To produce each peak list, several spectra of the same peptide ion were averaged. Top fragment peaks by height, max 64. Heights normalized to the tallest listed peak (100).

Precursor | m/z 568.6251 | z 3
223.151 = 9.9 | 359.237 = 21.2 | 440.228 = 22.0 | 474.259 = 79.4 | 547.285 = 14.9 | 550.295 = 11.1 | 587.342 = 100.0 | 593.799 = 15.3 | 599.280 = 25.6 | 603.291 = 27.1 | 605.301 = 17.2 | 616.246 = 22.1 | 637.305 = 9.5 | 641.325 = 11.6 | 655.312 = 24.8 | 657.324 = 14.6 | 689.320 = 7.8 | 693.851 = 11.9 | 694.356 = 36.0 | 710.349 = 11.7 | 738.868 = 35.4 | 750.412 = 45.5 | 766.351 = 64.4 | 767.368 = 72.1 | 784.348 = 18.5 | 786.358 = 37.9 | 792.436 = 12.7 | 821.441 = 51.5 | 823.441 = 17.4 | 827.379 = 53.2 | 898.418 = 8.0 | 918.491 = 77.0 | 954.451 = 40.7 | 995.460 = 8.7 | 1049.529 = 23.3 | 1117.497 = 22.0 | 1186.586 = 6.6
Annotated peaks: 359.237: y3, 474.259: y4, 547.285: p-CH4SO 3+, 587.342: y5, 593.799: y10 2+, 637.305: b6-H2O, 641.325: y11-H2O 2+, 655.312: b6, 693.851: y12 2+, 750.412: y6, 767.368: y13 2+, 786.358: b7, 821.441: y7, 918.491: y8, 954.451: b9, 1049.529: y9, 1117.497: b10, 1186.586: y10
Candidate: GLM(+15.99)SIHMPAYLDALR
ID confidence: 99%
Next best: nothing close
Elemental formula: C75H122N20O21S2
Calculated monoisotopic mass: 1702.8535 Da
Explained intensity: 61%

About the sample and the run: The sample was taken from Zea mays. The technique used to fragment the peptides was CID.